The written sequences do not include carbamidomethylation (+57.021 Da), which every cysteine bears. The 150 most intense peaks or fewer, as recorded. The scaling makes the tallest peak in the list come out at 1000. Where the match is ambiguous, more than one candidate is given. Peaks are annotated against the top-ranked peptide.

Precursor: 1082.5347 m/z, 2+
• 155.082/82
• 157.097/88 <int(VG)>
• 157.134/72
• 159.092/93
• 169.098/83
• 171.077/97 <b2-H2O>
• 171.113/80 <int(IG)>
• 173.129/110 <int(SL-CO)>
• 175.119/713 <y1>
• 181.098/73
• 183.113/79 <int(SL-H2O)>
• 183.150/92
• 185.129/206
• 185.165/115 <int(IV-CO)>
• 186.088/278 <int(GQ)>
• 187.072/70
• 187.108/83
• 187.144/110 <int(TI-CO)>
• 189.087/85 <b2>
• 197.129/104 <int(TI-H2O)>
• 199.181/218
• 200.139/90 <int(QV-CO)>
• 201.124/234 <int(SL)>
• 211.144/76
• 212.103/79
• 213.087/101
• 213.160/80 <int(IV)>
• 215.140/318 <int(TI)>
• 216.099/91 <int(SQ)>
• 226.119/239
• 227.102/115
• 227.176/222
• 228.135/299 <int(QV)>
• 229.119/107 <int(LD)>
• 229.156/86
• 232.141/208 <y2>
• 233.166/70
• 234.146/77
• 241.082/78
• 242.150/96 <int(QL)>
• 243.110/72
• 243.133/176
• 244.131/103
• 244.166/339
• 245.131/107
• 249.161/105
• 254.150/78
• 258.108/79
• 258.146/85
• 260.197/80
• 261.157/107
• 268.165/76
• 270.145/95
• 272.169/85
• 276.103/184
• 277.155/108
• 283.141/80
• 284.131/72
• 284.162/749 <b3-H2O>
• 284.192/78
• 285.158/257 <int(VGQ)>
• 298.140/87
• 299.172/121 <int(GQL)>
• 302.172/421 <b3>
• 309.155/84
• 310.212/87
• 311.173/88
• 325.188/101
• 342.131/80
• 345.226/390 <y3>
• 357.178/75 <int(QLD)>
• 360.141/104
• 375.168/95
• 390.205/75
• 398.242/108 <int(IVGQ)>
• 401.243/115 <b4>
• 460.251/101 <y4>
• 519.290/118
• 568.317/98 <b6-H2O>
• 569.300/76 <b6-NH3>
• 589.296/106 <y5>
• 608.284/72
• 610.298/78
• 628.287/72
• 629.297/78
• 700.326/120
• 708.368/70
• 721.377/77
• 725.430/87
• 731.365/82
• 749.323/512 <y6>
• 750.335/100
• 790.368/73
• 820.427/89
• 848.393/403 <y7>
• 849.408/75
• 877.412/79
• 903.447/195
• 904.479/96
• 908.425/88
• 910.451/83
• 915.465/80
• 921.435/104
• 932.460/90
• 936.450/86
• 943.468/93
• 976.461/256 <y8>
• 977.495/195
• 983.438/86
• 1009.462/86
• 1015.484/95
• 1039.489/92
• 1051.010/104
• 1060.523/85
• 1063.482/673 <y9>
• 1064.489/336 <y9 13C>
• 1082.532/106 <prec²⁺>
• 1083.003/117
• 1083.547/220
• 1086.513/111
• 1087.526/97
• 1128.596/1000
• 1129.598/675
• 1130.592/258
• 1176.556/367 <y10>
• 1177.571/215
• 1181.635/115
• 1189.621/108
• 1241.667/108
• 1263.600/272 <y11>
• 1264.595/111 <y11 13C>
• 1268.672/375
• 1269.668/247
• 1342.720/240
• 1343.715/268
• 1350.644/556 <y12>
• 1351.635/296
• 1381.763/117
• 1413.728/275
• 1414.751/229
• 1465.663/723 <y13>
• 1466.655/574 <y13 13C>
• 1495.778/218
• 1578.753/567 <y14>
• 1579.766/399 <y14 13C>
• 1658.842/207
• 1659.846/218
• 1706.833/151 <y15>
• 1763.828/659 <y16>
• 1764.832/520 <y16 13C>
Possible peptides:
1. STIVGQLDSSLSQVCEDIGR [high, 99%]
Mass error: +3.3 ppm
Matched intensity: 49%

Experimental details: The protease used was trypsin. Spectra from Q Exactive.